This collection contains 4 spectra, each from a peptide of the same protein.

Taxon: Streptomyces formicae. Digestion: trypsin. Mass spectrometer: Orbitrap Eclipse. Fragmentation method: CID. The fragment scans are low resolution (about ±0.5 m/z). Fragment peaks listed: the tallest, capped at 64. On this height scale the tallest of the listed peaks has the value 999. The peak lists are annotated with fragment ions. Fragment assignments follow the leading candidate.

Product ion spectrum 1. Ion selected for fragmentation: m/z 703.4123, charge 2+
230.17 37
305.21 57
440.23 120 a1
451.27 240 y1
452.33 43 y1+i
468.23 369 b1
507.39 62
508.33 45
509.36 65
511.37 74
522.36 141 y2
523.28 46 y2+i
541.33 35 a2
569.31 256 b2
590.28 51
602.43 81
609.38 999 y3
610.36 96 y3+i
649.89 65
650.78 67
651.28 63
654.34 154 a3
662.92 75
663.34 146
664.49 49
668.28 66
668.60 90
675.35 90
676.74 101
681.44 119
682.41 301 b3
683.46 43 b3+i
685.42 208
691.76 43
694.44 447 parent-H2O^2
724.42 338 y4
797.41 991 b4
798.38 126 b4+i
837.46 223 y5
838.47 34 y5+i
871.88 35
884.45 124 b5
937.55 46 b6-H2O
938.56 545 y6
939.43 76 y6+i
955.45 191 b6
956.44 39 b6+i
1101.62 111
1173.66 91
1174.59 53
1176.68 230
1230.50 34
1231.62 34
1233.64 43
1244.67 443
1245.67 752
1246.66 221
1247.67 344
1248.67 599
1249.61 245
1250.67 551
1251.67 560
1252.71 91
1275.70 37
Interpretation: (tmtpro)-YTIDSAK(tmtpro)
Reliability: 99%

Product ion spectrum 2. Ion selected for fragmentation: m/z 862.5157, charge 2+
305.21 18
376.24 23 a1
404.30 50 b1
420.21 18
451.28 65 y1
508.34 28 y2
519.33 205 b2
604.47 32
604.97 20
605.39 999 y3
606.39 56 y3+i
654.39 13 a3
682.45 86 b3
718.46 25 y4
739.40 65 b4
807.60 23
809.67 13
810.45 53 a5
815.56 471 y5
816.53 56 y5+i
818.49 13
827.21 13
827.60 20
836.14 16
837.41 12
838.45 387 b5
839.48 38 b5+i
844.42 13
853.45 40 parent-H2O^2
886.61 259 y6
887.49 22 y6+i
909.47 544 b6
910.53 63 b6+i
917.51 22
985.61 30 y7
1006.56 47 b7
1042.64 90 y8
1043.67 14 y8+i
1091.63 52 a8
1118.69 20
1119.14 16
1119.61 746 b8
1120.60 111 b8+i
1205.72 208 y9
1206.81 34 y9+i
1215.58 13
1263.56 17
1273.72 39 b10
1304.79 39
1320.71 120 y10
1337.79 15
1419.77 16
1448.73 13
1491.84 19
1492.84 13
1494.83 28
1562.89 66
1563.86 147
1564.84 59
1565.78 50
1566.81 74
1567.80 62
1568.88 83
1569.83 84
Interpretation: (tmtpro)-VDYGVAPIPGK(tmtpro)
Reliability: 99%

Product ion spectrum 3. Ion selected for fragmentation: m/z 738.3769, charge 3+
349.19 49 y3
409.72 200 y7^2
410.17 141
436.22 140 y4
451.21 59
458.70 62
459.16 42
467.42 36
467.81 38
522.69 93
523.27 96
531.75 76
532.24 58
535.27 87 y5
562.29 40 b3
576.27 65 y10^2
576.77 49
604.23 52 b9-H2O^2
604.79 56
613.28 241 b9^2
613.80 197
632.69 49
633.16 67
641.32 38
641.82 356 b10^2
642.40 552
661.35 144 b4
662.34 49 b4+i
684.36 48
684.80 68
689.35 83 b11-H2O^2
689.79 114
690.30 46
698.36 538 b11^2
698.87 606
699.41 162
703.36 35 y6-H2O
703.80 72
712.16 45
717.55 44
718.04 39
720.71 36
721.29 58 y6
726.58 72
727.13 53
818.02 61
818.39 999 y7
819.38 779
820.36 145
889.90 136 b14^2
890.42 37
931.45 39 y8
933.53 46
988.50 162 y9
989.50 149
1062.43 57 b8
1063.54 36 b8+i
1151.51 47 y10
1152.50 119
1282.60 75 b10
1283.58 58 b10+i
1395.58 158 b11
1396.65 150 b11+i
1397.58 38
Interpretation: (tmtpro)-AGEVDGTQYGIPWVSSSR
Reliability: 99%

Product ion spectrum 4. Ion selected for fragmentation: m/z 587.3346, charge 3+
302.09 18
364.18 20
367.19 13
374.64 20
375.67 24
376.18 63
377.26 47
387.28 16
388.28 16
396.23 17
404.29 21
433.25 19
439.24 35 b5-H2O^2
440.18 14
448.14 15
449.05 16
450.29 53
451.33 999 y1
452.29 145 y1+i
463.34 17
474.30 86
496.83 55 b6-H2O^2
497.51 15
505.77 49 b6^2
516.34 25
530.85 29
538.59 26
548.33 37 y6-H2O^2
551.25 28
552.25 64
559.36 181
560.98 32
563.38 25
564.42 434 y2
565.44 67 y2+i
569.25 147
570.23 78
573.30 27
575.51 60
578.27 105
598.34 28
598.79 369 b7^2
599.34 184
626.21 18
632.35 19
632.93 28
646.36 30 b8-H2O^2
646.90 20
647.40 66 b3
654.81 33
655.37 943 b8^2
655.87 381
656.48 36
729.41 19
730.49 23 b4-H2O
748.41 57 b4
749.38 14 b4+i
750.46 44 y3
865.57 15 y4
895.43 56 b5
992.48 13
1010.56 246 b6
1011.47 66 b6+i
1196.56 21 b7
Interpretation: (tmtpro)-NVETFDWLK(tmtpro)
Reliability: 99%

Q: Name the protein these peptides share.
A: Putative secreted solute-binding protein (KY5_6176, A0A291QI87).

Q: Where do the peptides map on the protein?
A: AGEVDGTQYGIPWVSSSR (132-149), YTIDSAK (221-227), NVETFDWLK (228-236), VDYGVAPIPGK (284-294).

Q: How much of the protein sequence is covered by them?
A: The peptides cover 45 of the 420 residues, i.e. 11%.